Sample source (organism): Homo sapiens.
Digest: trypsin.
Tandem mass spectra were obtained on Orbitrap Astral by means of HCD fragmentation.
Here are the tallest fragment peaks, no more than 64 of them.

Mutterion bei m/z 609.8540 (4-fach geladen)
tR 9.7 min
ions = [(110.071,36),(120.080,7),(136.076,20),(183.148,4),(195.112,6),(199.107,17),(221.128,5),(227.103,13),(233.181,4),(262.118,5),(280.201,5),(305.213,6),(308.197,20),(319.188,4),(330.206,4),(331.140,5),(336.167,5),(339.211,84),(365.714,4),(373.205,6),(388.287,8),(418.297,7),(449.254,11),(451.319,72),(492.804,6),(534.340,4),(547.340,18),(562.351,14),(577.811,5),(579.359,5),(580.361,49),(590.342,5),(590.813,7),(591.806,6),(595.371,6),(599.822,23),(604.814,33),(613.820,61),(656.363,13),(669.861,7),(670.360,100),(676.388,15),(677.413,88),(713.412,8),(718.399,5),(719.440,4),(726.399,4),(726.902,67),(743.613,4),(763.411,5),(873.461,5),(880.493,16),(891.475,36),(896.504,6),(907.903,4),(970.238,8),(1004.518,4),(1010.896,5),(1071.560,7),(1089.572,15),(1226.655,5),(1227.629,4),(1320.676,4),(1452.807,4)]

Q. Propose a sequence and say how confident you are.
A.
- (+304.21)-LEESQPTHLIPPLPEK(+304.21)	secure

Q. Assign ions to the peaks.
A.
670.36: b9(2+)
677.41: y3
339.21: y3(2+)
451.32: y1
726.90: b10(2+)
613.82: b8(2+)
580.36: y2
110.07: H immonium
891.48: b5
604.81: b8-18(2+)
308.20: internal IPP
547.34: b2
199.11: internal PT
880.49: b13(2+)
1089.57: b7
676.39: b3
562.35: y2-18
227.10: internal PE
1071.56: b7-18
418.30: b1
492.80: y6(2+)
195.11: internal PP
305.21: intact tag
336.17: internal PTH
763.41: b4
873.46: b5-18
330.21: y3-18(2+)
1452.81: b10

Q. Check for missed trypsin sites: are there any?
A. No missed cleavages.

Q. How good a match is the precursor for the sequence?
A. Compared with the calculated m/z (609.8553), the error amounts to -2.1 ppm.

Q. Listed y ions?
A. y1, y2, y3 and y6.

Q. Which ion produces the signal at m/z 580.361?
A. The ion observed at m/z 580.361 is y2. It represents the last 2 residues (EK), charge 1+.